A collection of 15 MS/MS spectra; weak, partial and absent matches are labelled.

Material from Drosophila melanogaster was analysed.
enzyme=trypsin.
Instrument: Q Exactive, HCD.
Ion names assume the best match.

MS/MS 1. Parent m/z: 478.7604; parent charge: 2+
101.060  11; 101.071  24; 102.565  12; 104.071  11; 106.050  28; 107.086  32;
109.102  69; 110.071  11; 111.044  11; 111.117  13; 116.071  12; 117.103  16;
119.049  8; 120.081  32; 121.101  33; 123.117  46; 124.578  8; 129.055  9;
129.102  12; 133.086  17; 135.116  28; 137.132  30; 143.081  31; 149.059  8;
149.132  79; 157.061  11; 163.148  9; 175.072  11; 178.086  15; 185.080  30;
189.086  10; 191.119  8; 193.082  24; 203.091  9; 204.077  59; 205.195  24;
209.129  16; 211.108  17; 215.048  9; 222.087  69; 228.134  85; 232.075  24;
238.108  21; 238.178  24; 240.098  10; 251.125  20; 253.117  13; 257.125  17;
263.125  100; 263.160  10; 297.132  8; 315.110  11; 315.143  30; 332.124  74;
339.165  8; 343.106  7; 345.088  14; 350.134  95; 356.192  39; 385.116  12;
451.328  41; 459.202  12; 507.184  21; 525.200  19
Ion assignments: none made
Peptide: unknown

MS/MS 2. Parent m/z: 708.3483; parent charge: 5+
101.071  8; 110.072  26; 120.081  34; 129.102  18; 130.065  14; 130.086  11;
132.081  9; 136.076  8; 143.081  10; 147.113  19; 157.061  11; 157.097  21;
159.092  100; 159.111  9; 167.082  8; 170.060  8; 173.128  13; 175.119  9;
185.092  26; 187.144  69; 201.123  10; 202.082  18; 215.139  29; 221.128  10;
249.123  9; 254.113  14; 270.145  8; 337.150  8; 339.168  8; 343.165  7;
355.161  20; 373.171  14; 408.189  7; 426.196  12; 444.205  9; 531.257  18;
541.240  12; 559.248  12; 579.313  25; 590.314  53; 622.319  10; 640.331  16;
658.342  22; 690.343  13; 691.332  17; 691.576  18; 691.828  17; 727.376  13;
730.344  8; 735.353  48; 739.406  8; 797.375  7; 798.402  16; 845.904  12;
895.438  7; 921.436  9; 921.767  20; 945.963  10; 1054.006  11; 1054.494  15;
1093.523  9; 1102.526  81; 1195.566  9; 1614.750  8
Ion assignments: none made
Peptide: no confident match

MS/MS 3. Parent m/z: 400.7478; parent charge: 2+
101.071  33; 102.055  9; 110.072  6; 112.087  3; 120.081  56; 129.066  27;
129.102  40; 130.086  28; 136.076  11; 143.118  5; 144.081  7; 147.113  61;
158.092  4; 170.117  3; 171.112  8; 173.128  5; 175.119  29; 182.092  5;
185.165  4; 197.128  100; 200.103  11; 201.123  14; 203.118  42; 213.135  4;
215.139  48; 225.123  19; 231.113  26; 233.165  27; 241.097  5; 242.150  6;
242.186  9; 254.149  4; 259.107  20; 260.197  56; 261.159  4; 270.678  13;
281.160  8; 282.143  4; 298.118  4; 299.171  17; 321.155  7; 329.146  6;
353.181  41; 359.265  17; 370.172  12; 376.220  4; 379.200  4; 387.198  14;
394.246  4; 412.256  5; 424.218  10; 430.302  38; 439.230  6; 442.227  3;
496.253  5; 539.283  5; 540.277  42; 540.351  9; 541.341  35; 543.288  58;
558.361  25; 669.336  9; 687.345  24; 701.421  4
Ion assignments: y1 = 147.113, y2 = 260.197, y3 = 359.265, y4 = 430.302, y5 = 558.361, b4 = 442.227, y1-H2O = 129.102, y1-NH3 = 130.086, y2-H2O = 242.186, b2-H2O = 225.123, b3-H2O = 353.181, b4-H2O = 424.218, a1 = 102.055, a2 = 215.139, QAV internal = 299.171, IQAV internal = 412.256, Imm-Q = 101.071
Peptide: EIQAVLK, probability 90%
Chemical formula: C36H65N9O11
Error: +0.9 ppm
Residues whose order the peaks leave open: E1-I2

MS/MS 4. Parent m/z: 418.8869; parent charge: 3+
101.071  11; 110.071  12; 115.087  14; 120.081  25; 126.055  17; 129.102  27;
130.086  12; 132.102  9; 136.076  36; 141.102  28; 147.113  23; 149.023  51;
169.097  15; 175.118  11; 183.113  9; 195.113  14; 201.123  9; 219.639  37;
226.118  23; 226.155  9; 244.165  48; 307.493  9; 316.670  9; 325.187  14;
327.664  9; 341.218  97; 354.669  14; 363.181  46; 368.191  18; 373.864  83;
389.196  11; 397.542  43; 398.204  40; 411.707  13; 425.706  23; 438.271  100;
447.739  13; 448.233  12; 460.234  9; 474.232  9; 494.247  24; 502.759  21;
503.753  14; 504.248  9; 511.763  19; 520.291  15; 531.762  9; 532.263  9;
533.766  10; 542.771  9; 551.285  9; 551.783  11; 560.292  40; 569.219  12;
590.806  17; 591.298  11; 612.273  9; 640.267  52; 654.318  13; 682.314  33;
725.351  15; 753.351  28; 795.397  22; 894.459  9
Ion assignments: none made
Peptide: no confident match

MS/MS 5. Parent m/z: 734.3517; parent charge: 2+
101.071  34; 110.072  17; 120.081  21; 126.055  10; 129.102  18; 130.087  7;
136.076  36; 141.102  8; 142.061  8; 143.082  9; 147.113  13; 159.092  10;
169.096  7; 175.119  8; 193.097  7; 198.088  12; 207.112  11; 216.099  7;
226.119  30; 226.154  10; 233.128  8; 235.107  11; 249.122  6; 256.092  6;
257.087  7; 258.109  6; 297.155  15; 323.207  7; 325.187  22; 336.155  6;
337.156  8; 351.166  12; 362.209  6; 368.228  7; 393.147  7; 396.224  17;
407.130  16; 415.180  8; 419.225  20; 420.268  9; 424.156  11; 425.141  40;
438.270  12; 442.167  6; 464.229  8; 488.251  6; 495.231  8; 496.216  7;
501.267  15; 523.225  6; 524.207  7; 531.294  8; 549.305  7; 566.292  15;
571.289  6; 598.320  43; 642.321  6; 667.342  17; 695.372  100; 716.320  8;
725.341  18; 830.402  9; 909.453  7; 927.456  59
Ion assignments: none made
Peptide: none found

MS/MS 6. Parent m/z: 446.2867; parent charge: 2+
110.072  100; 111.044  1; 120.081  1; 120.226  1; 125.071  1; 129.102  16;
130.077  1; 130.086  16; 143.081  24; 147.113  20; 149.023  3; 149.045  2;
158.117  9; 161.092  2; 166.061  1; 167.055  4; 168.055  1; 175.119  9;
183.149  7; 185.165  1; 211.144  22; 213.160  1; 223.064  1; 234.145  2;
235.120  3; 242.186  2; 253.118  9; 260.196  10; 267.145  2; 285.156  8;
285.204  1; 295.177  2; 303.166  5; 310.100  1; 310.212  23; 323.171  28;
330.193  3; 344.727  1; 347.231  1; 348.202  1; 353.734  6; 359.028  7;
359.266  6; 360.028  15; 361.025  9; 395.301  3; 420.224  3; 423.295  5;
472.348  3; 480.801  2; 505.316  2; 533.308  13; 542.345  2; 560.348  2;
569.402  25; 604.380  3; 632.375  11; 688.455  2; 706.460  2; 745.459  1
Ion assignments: none made
Peptide: no peptide assigned

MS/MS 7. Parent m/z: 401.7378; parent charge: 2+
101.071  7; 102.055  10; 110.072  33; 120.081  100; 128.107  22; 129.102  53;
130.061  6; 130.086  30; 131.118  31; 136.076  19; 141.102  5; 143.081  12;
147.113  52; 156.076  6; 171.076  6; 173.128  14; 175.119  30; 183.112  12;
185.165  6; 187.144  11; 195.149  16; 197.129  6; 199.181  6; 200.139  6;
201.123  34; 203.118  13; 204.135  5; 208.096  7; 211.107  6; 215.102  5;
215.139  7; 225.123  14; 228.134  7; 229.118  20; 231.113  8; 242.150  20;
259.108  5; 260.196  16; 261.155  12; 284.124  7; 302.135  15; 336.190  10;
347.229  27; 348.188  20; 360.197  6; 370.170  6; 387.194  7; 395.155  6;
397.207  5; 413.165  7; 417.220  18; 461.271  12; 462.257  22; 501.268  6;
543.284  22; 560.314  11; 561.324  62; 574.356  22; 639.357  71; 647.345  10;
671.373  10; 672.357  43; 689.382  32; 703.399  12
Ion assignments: y1 = 147.113, y2 = 204.135, y3 = 261.155, y4 = 348.188, y5 = 461.271, y6 = 574.356, y7 = 703.399, b2 = 229.118, y1-H2O = 129.102, y1-NH3 = 130.086, b2-H2O = 211.107, a2 = 201.123, Imm-E = 102.055
Peptide: VELLSGGK, probability 99%
Chemical formula: C35H63N9O12
Error: +1.8 ppm
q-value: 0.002
Protein match: EG:BACR25B3.9 protein (Klp3A, Q9XZ29)
Residues whose order the peaks leave open: none

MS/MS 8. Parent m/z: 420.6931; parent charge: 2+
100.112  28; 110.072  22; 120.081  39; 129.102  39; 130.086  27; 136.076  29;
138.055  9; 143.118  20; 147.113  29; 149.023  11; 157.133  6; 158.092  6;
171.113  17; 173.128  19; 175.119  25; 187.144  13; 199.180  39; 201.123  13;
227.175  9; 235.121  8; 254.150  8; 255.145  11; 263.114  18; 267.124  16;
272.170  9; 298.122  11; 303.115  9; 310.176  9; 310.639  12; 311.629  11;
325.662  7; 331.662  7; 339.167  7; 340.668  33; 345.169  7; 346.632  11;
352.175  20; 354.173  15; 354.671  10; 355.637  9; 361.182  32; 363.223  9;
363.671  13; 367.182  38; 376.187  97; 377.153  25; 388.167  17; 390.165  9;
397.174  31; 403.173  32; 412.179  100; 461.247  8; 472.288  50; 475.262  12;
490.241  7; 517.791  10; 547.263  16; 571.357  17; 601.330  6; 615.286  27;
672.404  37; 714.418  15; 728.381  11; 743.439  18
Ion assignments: none made
Peptide: none found

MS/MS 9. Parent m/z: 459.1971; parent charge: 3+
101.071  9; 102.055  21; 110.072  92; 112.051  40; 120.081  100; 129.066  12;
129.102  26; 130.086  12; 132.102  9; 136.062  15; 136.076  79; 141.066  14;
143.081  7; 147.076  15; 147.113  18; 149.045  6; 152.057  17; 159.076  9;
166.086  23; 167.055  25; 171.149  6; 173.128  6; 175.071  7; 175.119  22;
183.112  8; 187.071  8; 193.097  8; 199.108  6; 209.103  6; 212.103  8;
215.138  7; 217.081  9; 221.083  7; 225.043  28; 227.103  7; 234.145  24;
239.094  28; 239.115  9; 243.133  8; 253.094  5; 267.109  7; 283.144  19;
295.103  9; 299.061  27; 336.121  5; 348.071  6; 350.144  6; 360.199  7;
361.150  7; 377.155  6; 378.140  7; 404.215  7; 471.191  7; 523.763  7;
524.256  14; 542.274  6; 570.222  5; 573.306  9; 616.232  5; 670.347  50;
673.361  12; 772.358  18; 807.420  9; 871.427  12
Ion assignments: none made
Peptide: no confident match

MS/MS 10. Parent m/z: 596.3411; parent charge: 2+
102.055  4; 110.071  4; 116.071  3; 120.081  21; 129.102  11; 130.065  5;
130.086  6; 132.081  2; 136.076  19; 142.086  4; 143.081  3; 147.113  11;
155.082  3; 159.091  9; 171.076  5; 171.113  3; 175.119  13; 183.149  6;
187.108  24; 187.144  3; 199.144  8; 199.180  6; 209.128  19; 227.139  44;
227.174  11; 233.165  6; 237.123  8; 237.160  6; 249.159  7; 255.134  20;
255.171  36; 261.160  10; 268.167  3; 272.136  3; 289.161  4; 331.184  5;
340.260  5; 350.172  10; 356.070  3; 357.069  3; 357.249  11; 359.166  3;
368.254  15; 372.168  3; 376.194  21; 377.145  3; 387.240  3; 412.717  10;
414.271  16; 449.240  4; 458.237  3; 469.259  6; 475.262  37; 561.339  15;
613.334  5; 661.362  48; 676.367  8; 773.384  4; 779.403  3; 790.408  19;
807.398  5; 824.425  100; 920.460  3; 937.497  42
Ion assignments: none made
Peptide: none found

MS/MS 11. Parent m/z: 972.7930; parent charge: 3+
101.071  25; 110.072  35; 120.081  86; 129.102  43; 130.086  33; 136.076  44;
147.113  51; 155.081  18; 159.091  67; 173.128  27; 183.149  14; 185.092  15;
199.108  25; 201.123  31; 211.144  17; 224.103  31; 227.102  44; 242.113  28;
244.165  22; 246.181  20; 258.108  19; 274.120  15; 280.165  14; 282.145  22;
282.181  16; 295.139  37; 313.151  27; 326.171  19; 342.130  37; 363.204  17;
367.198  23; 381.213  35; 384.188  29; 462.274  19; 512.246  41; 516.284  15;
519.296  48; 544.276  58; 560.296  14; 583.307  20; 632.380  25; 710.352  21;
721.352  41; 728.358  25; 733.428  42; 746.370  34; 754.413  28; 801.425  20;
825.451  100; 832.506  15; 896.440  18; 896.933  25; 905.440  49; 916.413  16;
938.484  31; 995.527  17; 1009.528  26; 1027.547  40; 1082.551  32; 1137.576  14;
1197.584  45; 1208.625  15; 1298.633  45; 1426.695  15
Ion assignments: none made
Peptide: not identified

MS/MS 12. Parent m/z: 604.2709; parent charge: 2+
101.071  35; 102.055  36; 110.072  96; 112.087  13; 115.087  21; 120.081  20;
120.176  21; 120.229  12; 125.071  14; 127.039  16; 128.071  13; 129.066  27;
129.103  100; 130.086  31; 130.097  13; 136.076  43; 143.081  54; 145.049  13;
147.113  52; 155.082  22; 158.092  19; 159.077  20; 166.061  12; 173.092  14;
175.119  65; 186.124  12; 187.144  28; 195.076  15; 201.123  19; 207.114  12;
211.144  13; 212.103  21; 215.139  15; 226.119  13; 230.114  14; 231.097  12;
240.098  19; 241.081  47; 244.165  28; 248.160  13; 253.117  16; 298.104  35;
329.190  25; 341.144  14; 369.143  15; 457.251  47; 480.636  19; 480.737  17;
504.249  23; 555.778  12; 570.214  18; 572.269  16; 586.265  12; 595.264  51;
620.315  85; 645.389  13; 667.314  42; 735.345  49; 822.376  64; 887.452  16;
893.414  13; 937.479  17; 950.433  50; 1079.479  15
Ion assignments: none made
Peptide: no reliable match

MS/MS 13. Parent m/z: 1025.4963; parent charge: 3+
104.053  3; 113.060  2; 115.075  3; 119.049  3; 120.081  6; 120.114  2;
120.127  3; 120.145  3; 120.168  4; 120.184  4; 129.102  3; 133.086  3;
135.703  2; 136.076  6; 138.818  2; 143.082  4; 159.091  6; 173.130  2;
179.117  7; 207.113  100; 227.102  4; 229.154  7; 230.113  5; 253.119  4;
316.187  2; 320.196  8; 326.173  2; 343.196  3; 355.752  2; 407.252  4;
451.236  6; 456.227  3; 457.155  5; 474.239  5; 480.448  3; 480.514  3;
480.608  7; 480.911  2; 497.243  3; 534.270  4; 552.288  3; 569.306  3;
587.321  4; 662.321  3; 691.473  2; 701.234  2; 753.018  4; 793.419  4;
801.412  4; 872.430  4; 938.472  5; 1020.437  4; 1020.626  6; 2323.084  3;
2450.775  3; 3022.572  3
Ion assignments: none made
Peptide: none found

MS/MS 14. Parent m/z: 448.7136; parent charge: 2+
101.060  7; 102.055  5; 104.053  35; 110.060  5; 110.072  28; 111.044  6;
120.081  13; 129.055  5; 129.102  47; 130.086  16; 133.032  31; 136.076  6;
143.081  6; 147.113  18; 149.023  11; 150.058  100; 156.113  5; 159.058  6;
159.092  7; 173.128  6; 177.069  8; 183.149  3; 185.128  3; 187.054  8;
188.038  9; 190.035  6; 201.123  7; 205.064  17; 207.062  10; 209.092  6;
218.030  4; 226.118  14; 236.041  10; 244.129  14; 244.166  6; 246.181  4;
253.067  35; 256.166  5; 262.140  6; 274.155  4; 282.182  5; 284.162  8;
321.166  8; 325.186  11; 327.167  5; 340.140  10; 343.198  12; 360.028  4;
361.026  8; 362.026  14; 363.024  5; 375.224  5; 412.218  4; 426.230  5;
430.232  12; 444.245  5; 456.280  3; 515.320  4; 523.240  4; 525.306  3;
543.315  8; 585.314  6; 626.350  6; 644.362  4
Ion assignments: none made
Peptide: no confident match

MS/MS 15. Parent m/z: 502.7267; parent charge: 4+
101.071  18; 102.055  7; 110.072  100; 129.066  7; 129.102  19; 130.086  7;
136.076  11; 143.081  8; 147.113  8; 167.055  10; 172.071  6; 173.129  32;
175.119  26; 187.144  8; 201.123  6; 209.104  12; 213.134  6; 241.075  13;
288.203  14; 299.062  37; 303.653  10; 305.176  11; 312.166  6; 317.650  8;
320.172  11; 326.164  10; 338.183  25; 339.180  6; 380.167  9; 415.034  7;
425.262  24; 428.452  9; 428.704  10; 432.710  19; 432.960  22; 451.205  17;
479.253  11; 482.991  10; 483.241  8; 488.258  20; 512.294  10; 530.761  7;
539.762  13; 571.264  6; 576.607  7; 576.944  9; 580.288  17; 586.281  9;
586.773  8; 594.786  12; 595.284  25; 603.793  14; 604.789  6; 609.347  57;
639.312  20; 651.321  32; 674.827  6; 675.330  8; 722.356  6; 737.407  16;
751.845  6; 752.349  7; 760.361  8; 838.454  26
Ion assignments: none made
Peptide: none found